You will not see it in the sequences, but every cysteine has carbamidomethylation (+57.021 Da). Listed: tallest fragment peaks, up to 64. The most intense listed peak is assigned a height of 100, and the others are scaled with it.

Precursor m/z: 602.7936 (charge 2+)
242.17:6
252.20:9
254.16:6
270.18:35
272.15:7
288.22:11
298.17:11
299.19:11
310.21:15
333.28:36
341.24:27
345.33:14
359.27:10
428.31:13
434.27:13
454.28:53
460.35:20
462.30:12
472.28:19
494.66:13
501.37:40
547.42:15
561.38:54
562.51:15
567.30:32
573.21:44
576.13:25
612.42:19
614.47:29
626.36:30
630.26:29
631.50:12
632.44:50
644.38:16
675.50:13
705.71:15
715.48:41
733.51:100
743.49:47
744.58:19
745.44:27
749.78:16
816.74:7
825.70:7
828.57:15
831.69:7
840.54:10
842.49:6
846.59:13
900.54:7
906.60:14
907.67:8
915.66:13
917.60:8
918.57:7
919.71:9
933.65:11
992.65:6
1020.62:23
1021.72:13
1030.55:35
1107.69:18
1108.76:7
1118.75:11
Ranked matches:
1. (+27.99)-NESLTATDGLR - 90%
Formula: C48H81N15O21
Calculated mass: 1203.5731 Da
Matched intensity: 49%
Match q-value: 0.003
Organism: Homo sapiens
Fragment ions:
| m/z | ion |
|---|---|
| 288.22 | y2 |
| 345.33 | y3 |
| 460.35 | y4 |
| 561.38 | y5 |
| 632.44 | y6 |
| 733.51 | y7 |
| 846.59 | y8 |
| 933.65 | y9 |
| 272.15 | b2 |
| 359.27 | b3 |
| 472.28 | b4 |
| 573.21 | b5 |
| 644.38 | b6 |
| 745.44 | b7 |
| 917.60 | b9 |
| 1030.55 | b10 |
| 270.18 | y2-H2O |
| 828.57 | y8-H2O |
| 254.16 | b2-H2O |
| 341.24 | b3-H2O |
| 454.28 | b4-H2O |
| 626.36 | b6-H2O |
| 842.49 | b8-H2O |
| 900.54 | b9-NH3 |
| 562.51 | y5 13C |

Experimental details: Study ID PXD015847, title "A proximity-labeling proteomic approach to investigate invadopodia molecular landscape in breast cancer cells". Sample: Homo sapiens. BioID proximity biotinylation was used to map the in-cell neighbours of the invadopodia protein Tks5 in MDA-MB-231 breast cancer cells seeded on gelatin. Biotinylated proteins captured from cells expressing full-length Tks5-BirA*, PX-domain-deleted Tks5-BirA* (short form, not localized to invadopodia) or BirA* alone were compared by label-free quantification, with biological duplicates each injected three times. Sample conditions: strain: MDA-MB-231; material: cells; extract: avidin pulldown of biotinylated proteins. Protein cleavage by trypsin. The instrument in this experiment was LTQ Orbitrap Velos. Expect fragment mass errors of up to 0.5 m/z.